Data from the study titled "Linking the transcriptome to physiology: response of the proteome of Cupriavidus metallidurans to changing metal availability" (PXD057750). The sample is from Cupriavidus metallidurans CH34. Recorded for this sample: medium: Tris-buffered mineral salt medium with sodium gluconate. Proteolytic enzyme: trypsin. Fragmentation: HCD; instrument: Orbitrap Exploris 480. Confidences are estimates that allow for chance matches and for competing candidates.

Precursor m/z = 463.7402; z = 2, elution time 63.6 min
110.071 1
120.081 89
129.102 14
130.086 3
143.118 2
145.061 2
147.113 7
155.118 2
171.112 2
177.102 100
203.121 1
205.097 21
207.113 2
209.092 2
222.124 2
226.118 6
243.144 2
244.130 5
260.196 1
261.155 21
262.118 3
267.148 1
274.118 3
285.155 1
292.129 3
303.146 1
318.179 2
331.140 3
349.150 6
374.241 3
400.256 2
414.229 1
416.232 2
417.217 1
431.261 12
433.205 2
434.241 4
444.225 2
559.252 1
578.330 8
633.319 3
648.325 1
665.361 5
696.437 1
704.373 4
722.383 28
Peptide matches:
1. GFGSFGLNK [near certain]
Elemental formula: C43H63N11O12
Theoretical neutral mass: 925.4658 Da
Precursor error: +0.1 ppm
Explained intensity: 90%
Cleavages seen: 7 of 8
Measured neutral mass: 925.466 Da
Order not fixed by the main ion series: G1-F2
Peak labels:
110.071 1 ?
120.081 89 immonium F
129.102 14 y1-H2O
130.086 3 y1-NH3
143.118 2 int. GL-CO
145.061 2 int. GS
147.113 7 y1
155.118 2 ?
171.112 2 int. GL
177.102 100 a2
203.121 1 ?
205.097 21 b2
207.113 2 ?
209.092 2 ?
222.124 2 ?
226.118 6 ?
243.144 2 y2-H2O
244.130 5 y2-NH3
260.196 1 ?
261.155 21 y2
262.118 3 b3
267.148 1 ?
274.118 3 int. FGS-H2O
285.155 1 int. GLN
292.129 3 int. FGS
303.146 1 ?
318.179 2 int. FGL
331.140 3 b4-H2O
349.150 6 b4
374.241 3 y3
400.256 2 ?
414.229 1 ?
416.232 2 ?
417.217 1 ?
431.261 12 y4
433.205 2 ?
434.241 4 ?
444.225 2 ?
559.252 1 ?
578.330 8 y5
633.319 3 ?
648.325 1 ?
665.361 5 y6
696.437 1 ?
704.373 4 y7-H2O
722.383 28 y7